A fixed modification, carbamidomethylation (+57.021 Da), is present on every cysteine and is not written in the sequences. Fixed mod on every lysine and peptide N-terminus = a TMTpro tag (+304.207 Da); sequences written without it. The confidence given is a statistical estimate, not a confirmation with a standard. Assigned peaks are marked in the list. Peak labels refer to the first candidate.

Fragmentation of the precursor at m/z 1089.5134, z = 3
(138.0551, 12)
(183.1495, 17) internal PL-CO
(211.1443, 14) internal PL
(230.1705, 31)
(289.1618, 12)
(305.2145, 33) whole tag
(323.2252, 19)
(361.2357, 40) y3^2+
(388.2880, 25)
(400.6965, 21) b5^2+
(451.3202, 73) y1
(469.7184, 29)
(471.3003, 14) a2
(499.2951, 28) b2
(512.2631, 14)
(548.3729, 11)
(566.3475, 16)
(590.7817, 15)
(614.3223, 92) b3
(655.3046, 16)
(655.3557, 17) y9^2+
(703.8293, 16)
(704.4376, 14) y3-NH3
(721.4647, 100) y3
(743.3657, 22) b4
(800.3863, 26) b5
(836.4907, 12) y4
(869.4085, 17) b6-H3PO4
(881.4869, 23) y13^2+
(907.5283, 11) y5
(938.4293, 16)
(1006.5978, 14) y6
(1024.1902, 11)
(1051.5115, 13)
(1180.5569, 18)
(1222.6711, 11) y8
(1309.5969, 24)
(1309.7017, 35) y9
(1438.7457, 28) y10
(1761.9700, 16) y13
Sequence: GHDEGS[Phospho]S[Phospho]LEEPLIESSEVADNRK, high, 99%
Calculated monoisotopic mass: 3265.5038 Da
Intensity explained: 70%
Backbone bonds with an ion: 13 of 22
Protein: Zinc finger protein Helios (Ikzf2, P81183)
Organism: Mus musculus
Observed mass: 3265.518 Da
Order not shown by the fragments: G1-H2, S6-E10, P11-I13, S16-E17, N21-R22

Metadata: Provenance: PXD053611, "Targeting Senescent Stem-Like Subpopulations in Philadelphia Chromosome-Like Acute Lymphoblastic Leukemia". The sample originates from Mus musculus. Proteolytic enzyme: trypsin. Spectra were recorded on Q Exactive HF using HCD fragmentation.